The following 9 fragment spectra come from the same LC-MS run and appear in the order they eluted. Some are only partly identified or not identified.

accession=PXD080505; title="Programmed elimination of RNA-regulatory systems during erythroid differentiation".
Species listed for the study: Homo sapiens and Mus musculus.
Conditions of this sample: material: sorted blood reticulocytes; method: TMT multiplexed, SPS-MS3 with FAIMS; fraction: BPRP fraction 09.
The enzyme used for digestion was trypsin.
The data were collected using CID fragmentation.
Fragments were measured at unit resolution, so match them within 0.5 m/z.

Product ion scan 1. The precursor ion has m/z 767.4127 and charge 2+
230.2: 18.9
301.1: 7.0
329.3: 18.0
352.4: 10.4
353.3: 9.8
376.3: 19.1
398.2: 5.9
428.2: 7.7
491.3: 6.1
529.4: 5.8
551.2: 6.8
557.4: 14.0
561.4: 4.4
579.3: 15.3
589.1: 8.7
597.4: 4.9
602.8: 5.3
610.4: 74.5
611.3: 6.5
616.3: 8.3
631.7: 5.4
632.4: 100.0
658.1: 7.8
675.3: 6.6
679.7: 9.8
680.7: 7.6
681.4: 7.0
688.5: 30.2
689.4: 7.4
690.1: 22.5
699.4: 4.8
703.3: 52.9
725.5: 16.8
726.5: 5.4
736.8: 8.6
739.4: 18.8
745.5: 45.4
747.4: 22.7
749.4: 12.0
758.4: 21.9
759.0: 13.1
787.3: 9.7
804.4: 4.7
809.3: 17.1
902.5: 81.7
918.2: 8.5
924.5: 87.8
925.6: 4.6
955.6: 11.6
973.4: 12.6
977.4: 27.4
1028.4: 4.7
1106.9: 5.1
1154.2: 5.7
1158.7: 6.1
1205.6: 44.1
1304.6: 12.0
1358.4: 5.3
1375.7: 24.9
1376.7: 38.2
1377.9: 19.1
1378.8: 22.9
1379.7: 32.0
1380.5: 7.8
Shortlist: no peptide assigned

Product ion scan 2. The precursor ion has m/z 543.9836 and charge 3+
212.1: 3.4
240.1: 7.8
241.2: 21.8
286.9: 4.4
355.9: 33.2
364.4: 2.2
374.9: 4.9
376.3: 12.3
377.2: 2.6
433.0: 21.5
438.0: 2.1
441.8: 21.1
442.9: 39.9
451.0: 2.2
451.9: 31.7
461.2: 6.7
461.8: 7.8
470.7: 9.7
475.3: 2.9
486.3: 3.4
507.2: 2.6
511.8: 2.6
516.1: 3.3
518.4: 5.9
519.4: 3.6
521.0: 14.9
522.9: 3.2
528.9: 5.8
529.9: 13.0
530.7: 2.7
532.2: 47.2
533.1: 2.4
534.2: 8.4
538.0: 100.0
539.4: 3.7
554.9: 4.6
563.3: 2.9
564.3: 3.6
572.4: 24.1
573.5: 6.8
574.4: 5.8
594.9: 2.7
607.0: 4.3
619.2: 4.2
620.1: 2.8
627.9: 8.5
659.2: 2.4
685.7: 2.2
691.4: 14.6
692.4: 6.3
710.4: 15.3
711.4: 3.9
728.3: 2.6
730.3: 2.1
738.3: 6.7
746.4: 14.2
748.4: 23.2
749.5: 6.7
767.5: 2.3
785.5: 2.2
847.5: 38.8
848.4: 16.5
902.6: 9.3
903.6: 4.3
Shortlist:
#1 [+229.1629]-AVYQGPGS[-18.0106]SPVK[+229.1629] (0.80)
#2 [+229.1629]-AVYQGPGSS[-18.0106]PVK[+229.1629] (0.05)
Protein: Catechol O-methyltransferase (Comt, O88587); Protein's organism: Mus musculus
Explained peaks (top candidate): p-18^3 = 538.0, b7-18^2 = 442.9, b7^2 = 451.9, y3 = 572.4, b5 = 748.4, y7^2 = 441.8, y5-18 = 710.4, b9-18^2 = 521.0, b4 = 691.4, b9^2 = 529.9, y1 = 376.3, y8^2 = 470.7, b7 = 902.6, b11^2 = 627.9, y9^2 = 534.2, y3 13C = 573.5, b5 13C = 749.5, b4 13C = 692.4, b7 13C = 903.6, y5-18 13C = 711.4, b3 = 563.3, y2 = 475.3, y1 13C = 377.2, y6 = 785.5

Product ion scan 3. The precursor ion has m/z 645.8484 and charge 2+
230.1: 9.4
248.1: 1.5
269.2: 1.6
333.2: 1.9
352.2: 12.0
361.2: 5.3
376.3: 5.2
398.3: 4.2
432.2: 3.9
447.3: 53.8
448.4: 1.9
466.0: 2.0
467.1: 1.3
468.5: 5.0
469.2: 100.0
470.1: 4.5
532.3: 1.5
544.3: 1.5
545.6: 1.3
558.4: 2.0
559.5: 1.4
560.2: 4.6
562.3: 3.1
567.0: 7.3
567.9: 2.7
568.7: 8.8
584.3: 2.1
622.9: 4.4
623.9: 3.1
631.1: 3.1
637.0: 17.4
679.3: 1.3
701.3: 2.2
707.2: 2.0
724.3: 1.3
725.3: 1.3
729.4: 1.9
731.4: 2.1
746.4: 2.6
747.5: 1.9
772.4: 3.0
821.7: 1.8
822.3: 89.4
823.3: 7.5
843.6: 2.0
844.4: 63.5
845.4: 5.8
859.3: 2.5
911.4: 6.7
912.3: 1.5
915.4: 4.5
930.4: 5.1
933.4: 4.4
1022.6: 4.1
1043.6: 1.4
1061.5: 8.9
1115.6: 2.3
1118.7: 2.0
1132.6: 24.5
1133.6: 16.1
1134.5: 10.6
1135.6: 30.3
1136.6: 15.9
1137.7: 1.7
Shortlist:
#1 [+229.1629]-MAQFDAK[+229.1629] plus a sodium ion in place of a proton (+21.982 Da), site not determined (0.90)
Explained peaks: b5 = 844.4, y2 = 447.3, p-18^2 = 637.0, b5 13C = 845.4, b1 = 361.2, y1 = 376.3, y6 = 930.4, b3 = 560.2, b6 = 915.4, b2 = 432.2, y3 = 584.3, y4 = 731.4, y2 13C = 448.4

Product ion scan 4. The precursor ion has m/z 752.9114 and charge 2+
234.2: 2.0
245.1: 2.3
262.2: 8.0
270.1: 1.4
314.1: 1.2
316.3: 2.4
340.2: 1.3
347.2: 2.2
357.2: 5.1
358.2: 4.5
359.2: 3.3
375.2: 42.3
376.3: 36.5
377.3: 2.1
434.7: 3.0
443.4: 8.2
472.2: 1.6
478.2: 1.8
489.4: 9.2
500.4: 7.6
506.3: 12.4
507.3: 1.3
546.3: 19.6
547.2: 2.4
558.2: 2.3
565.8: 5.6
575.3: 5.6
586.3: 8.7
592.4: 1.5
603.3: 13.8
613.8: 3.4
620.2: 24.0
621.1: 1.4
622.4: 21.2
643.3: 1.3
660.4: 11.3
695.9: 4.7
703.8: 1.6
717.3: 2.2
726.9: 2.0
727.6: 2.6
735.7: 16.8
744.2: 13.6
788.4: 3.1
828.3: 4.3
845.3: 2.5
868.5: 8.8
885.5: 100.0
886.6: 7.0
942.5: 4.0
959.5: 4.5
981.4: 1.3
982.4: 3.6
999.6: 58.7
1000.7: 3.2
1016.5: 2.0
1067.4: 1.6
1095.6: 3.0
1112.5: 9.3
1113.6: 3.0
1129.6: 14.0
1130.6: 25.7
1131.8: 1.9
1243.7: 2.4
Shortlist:
#1 NFLMNPQNGLK[+229.1629] (0.99)
Mods: a TMT 6/10/11-plex tag on K11; Chemical formula: C64[13C]4H110N17[15N]O18S; Monoisotopic mass: 1503.8071 Da; Matched intensity: 87%
Explained peaks: y6 = 885.5, y7 = 999.6, b3 = 375.2, y1 = 376.3, y8 = 1130.6, b5 = 620.2, y9^2 = 622.4, y3 = 546.3, b10 = 1129.6, b5-17 = 603.3, p-18^2 = 744.2, b4 = 506.3, y4 = 660.4, b10-17 = 1112.5, y2 = 489.4, y6-17 = 868.5, y6^2 = 443.4, b2 = 262.2, y7^2 = 500.4, y6 13C = 886.6, y8^2 = 565.8, b3-18 = 357.2, y10^2 = 695.9, b8 = 959.5, b7-17 = 828.3, b8-17 = 942.5, y7 13C = 1000.7, y5 = 788.4, b7 = 845.3, y9 = 1243.7, y3 13C = 547.2, b2-17 = 245.1, a3 = 347.2, b6 = 717.3, y1 13C = 377.3, b9 = 1016.5, a2 = 234.2, y8 13C = 1131.8, b5 13C = 621.1, b4 13C = 507.3

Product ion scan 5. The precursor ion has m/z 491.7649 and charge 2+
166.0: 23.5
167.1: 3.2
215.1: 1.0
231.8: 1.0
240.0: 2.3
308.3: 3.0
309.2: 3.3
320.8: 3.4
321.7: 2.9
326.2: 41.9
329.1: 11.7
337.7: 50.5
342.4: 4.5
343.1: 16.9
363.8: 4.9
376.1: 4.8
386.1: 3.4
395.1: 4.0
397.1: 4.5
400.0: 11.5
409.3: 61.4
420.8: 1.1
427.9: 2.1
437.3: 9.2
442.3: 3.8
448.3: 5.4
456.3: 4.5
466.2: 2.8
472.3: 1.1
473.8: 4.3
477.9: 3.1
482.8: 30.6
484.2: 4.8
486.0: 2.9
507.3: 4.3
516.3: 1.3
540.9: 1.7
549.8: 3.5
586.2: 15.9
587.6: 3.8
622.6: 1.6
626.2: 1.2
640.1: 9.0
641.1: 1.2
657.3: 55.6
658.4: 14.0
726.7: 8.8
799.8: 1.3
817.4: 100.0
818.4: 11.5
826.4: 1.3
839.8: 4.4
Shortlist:
#1 [+229.1629]-LVGSAC[+57.0215]F (0.99)
Mods: a TMT 6/10/11-plex tag on the N-terminus and carbamidomethylation on C6; Chemical formula: C41[13C]4H72N9[15N]O12S; Monoisotopic mass: 981.5156 Da; Matched intensity: 58%; Specificity: one end was not made by the enzyme
Explained peaks: b6 = 817.4, b5 = 657.3, y2 = 326.2, p-18^2 = 482.8, y1 = 166.0, b1 = 343.1, b4 = 586.2, b5 13C = 658.4, b6 13C = 818.4, y6 = 640.1, y4 = 484.2, y3 = 397.1, b2 = 442.3, y4-18 = 466.2, y6 13C = 641.1

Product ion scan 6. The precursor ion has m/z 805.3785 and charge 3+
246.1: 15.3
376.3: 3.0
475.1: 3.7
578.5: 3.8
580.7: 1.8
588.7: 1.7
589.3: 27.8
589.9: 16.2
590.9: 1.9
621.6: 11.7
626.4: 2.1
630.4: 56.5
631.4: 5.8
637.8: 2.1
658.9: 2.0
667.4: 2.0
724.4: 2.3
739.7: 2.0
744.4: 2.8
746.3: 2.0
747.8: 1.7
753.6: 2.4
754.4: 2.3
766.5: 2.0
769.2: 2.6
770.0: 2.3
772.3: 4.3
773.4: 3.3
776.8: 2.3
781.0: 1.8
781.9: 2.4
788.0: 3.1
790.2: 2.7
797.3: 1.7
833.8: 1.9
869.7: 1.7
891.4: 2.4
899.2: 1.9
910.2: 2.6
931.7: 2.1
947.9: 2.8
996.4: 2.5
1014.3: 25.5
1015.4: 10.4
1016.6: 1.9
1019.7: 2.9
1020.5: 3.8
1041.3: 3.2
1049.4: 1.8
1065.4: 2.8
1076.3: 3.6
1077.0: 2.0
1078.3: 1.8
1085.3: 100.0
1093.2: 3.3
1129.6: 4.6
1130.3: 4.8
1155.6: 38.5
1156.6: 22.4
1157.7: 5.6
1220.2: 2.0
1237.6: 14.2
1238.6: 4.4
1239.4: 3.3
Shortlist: no reliable match

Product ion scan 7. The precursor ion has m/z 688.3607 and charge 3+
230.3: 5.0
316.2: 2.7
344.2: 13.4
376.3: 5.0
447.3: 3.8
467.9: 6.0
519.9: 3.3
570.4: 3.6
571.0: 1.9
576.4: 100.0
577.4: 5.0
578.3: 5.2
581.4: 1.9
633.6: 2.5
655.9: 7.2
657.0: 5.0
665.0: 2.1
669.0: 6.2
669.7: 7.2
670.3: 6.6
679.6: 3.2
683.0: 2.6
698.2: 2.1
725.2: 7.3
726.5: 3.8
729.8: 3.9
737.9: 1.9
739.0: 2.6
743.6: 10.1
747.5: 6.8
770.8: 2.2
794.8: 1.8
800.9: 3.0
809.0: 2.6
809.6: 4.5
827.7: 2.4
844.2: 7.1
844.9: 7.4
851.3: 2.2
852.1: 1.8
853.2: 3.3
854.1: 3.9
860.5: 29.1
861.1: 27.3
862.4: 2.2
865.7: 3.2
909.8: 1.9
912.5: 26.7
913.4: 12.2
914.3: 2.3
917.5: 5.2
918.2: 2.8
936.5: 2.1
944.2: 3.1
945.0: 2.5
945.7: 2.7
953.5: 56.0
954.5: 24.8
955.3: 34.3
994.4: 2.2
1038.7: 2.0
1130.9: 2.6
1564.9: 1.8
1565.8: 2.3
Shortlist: none found

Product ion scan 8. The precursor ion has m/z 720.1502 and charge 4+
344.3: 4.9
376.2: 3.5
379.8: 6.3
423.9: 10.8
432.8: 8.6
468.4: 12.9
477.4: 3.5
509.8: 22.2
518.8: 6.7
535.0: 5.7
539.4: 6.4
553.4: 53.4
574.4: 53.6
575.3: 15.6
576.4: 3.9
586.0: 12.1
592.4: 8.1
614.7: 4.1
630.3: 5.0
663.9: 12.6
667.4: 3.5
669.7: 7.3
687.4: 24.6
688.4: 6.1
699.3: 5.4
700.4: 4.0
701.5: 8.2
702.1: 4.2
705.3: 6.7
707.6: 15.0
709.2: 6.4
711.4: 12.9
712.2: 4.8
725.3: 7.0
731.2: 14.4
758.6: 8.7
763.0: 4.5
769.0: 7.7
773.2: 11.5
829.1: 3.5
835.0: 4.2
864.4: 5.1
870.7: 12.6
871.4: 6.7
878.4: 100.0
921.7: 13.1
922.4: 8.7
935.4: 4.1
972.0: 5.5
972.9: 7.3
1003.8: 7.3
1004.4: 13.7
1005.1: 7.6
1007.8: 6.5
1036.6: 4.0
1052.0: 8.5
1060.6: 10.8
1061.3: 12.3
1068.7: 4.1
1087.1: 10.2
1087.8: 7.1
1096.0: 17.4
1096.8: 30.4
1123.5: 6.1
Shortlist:
#1 [+229.1629]-EAAESFATSPLSYRPVAIALD[-18.0106]TK[+229.1629] (0.60)
#2 [+229.1629]-EAAESFATSPLSYRPVAIALDT[-18.0106]K[+229.1629] (0.25)
#3 something else (0.15)
Protein: Pyruvate kinase PKLR (Pklr, P53657); Protein's organism: Mus musculus
Explained peaks (top candidate): y14^2 = 878.4, y3 = 574.4, y13^3 = 553.4, y4 = 687.4, b19^2 = 1096.0, y3 13C = 575.3, b17^2 = 1004.4, y15^2 = 921.7, b12^2 = 711.4, b7^2 = 468.4, b14^2 = 870.7, y14^3 = 586.0, y12^2 = 773.2, b18^2 = 1060.6, b19-18^2 = 1087.1, y5 = 758.6, y17^2 = 1007.8, b9 = 1123.5, y4 13C = 688.4, y16^2 = 972.0, b5-18 = 699.3, b6 = 864.4, b4 = 630.3, b7 = 935.4, b8 = 1036.6, y2 = 477.4, y1 = 376.2, b11^2 = 667.4

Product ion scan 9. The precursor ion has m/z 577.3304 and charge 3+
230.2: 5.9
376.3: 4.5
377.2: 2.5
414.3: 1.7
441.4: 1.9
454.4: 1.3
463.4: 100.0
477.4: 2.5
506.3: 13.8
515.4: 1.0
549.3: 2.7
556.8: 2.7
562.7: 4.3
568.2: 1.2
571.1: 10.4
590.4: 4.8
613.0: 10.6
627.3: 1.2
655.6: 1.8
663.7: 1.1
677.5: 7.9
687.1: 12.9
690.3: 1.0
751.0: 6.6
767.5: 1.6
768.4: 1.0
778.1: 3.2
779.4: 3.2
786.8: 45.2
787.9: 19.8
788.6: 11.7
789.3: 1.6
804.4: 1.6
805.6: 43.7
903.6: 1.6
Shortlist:
#1 [+229.1629]-FEALDLAELTK[+229.1629] with a sodium ion in place of a proton (+21.982 Da) (unlocalised) (0.90)
Protein: FUN14 domain-containing protein 2 (Fundc2, Q9D6K8); Protein's organism: Mus musculus
Explained peaks: y6^2 = 463.4, b5 = 805.6, b2 = 506.3, y9^2 = 613.0, b8^2 = 571.1, y10^2 = 677.5, y3 = 590.4, y1 = 376.3, a3 = 549.3, y2 = 477.4